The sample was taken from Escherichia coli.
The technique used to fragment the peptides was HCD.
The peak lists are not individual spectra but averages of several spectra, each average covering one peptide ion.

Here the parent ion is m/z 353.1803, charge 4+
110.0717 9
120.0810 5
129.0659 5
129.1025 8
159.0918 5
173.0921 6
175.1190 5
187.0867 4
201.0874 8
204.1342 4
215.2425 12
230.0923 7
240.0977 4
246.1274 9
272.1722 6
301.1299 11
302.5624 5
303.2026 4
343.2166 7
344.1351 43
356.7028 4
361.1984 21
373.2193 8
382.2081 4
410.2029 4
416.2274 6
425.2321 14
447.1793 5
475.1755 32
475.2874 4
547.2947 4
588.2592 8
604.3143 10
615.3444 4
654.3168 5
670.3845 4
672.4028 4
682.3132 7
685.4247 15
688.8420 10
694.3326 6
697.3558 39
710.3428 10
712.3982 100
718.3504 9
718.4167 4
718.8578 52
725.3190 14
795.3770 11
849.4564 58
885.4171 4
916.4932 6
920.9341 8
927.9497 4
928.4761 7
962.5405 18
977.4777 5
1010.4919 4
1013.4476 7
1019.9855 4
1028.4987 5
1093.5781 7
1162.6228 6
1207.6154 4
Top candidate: W(+15.99)NMLHPLETPR
Confidence in the match: possible
Competing matches: WNM(+15.99)LHPLETPR, possible
Localization is not certain.
Protein's organism: Escherichia coli
Peaks accounted for, taking the likeliest candidate: Imm-H (110.0717) | Imm-W (159.0918) | y1 (175.1190) | y2 (272.1722) | y6^2 (356.7028) | y3 (373.2193) | y7-H2O^2 (416.2274) | y7^2 (425.2321) | y9^2 (547.2947) | y10^2 (604.3143) | y5 (615.3444) | y6 (712.3982) | y7 (849.4564) | y8 (962.5405) | y9 (1093.5781) | y10 (1207.6154)